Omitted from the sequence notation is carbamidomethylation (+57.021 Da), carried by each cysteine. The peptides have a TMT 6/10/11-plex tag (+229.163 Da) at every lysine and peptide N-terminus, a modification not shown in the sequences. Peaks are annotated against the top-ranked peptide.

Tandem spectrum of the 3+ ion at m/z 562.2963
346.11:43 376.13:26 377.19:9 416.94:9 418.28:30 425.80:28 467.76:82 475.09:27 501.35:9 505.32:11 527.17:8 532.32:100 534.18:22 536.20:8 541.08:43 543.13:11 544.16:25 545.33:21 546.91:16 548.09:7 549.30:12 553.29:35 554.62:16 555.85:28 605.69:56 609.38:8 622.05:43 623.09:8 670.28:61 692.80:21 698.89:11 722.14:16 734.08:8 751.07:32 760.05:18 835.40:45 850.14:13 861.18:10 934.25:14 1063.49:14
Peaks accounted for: y3 at 346.11, y4 at 475.09, y5 at 622.05, y6 at 751.07, y6(2+) at 376.13, y7 at 850.14, y7(2+) at 425.80, b4 at 722.14, b5 at 835.40, b5(2+) at 418.28, b6 at 934.25, b6(2+) at 467.76, b7 at 1063.49, b7(2+) at 532.32, b8(2+) at 605.69, b9(2+) at 670.28, b10(2+) at 698.89, y9-H2O(2+) at 554.62, b3-H2O at 541.08, y5 13C at 623.09
Proposed sequence: ISEYIVEFEGNR
Confidence in the match: very high, 99%
Modifications: only the fixed ones
Formula: C73[13C]4H118N17[15N]O24
Monoisotopic mass: 1683.8671 Da
Precursor mass error: -0.0 ppm
Bond coverage: 7 of 11
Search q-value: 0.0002
Residues the ladder does not order: I1-Y4, N11-R12

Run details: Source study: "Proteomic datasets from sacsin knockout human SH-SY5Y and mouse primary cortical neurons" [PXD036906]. The sample analysed here came from Mus musculus. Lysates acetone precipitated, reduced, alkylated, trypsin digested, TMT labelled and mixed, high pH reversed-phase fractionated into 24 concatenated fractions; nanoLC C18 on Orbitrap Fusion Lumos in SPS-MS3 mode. Cleaved with trypsin. For these spectra the fragmentation method was CID. Fragments were measured at unit resolution, so match them within 0.5 m/z.